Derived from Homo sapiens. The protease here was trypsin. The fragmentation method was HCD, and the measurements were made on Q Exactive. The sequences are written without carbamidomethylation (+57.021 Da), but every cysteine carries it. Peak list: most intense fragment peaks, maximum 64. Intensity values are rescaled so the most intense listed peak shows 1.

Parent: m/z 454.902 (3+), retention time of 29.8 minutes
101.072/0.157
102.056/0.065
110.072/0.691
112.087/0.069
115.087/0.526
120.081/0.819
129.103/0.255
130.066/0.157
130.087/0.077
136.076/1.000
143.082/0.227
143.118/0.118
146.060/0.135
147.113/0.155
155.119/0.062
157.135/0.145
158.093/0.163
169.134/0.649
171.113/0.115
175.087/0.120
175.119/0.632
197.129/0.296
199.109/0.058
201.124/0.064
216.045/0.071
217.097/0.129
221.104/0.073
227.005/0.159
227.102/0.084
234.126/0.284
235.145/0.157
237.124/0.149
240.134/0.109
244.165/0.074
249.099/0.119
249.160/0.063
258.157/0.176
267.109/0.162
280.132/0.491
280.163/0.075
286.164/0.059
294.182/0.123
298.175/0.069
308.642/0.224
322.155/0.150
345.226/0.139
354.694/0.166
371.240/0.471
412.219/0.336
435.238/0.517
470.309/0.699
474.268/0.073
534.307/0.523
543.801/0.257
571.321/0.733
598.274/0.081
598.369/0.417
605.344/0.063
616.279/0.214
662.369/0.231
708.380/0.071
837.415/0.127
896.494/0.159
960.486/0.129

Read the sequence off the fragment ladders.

With a charge of 3+, the precursor at m/z 454.902 amounts to 1361.684 Da as a neutral molecule.

The y series goes from the C-terminus, and its starting value is water plus a proton (19.018):
y1 175.119: +156.101 = R
y2 322.155: +147.036 = M(+15.99)
y3 435.238: +113.083 = L/I
y4 534.307: +99.069 = V
y5 605.344: +71.037 = A
y6 662.369: +57.025 = G
Spacing between the final y ion and MH+: 700.32 = unidentified residues

For the b series, read from the N-terminus and start from a proton (1.007):
b2 143.082: +142.075 = possibly A + A
b3 240.134: +97.052 = P

b 240.134 plus y 662.369 differs from the neutral mass plus two protons by 461.20 = unidentified residues

Together the steps give [142.075 Da]P[461.20 Da]GAVLM[Oxidation]R, with each open stretch written as its mass. Any L could be I.

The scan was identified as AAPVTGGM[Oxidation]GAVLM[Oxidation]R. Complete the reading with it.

142.075 = AA (calculated 142.074)
461.20 = VTGGM[Oxidation] (calculated 461.194)
Calculated mass 1361.680 Da; observed 1361.684 Da.

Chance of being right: 0.99
Peak annotations:
y(1) 175.119
y(2) 322.155
y(3) 435.238
y(4) 534.307
y(5) 605.344
y(6) 662.369
b(2) 143.082
b(3) 240.134
y(1)-NH3 158.093
y(2)-CH4SO 258.157
y(3)-CH4SO 371.240
y(4)-CH4SO 470.309
y(6)-CH4SO 598.369
a(2) 115.087
internal PVT 298.175
internal PVTGG 412.219
immonium R-NH3 112.087